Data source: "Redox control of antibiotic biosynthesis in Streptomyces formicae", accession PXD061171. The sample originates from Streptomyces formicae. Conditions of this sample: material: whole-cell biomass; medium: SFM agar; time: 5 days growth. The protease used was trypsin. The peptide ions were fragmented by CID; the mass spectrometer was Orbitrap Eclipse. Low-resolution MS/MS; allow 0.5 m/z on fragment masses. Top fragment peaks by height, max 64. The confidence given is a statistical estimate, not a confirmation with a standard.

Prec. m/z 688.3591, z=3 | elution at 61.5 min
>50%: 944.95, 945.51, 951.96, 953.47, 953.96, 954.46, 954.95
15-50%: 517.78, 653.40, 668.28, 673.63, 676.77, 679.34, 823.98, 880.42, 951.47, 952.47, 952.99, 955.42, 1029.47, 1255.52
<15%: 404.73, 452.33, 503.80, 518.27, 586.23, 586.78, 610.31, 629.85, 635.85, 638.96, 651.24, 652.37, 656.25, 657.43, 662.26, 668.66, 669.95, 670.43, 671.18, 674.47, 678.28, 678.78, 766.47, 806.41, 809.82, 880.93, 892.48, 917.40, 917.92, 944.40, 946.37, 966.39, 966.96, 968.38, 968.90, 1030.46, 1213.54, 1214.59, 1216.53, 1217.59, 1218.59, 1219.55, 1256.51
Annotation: y7 (892.48) | y8 +H (1029.47) | y10 +PE (1255.52) | y13++ +TVR (806.41) | b1 +(tmtpro)-F (452.33) | b3 +TV (652.37) | b4++ +R (404.73) | b6++ +PE (517.78) | b8++ +HS (629.85) | b11++ +DSW (823.98) | b12++ +I (880.42) | b13++ +E (944.95) | y8 isotope (1030.46) | y10 isotope (1256.51)
Top hit: (tmtpro)-FTVRPEHSDSWIER
Conf.: very high
Modifications: a TMTpro tag on the N-terminus
Theoretical neutral mass: 2062.0557 Da
Protein match: Antibiotic biosynthesis monooxygenase (KY5_4705, A0A291QE38)
Residues: 8-21